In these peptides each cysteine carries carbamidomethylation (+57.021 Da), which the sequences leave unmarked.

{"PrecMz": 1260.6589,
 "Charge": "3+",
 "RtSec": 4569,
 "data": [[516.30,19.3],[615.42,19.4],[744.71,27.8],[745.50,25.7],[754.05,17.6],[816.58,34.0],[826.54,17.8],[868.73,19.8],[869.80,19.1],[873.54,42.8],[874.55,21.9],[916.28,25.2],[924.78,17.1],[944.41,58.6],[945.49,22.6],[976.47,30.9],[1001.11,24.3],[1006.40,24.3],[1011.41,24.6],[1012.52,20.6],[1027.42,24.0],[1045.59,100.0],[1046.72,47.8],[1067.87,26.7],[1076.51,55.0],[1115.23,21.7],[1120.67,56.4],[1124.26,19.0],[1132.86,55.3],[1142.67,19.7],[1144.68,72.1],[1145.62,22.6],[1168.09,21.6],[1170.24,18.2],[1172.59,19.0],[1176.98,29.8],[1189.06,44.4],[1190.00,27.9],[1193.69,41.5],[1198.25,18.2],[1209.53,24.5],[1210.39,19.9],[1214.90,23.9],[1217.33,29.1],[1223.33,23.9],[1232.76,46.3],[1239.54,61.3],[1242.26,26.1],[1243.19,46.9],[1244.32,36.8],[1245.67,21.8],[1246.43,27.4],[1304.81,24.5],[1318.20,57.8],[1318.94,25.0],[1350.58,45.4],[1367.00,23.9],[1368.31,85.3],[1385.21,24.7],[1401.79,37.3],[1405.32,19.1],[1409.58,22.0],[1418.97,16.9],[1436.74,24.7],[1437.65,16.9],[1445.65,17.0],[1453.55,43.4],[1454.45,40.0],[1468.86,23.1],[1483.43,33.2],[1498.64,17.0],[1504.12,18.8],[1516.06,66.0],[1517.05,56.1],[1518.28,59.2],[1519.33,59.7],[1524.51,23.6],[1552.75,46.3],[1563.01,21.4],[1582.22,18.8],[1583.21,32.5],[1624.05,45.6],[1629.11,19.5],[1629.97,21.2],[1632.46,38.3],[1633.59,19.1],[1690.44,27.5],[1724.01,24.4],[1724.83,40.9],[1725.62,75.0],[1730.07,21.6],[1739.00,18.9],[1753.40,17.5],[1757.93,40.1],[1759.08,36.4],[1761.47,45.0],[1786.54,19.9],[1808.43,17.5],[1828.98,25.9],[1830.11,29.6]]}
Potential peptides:
  LN[Deamidated]GGAM[Oxidation]RVPTPNVSLVDLVAELNQEVTAEEVNAALK at M+1 | 85%
Calculated mass: 3777.9459 Da
Bond coverage: 16 of 35
From protein: Glyceraldehyde-3-phosphate dehydrogenase 1 (gapA, P09124)
Organism: Bacillus subtilis
Neutral mass: 3778.955 Da (M+1 peak)
Order not fixed by the main ion series: L1-V8, P9-V16, L18-V19, Q24-E25, N32-A33, A34-K36
Fragment ions: 516.30 -> y5 | 615.42 -> y6 | 744.71 -> y7 | 873.54 -> y8 | 944.41 -> y9 | 1045.59 -> y10 | 1144.68 -> y11 | 1401.79 -> y13 | 1516.06 -> y14 | 1629.11 -> y15 | 1757.93 -> y16 | 1828.98 -> y17 | 816.58 -> b8 | 1624.05 -> b16 | 1739.00 -> b17 | 976.47 -> b19(2+) | 1076.51 -> b21(2+) | 1132.86 -> b22(2+) | 1318.20 -> b25(2+) | 1518.28 -> b29(2+) | 1583.21 -> b30(2+) | 1632.46 -> b31(2+) | 1724.83 -> b33(2+) | 874.55 -> y8 iso1 | 945.49 -> y9 iso1 | 1046.72 -> y10 iso1 | 1145.62 -> y11 iso1 | 1517.05 -> y14 iso1 | 1629.97 -> y15 iso1 | 1759.08 -> y16 iso1 | 1830.11 -> y17 iso1

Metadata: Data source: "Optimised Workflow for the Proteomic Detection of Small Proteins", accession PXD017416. The sample is from Bacillus subtilis subsp. subtilis str. 168. Digestion enzyme: trypsin. Fragmentation method: CID. Fragment m/z values are accurate only to about 0.5.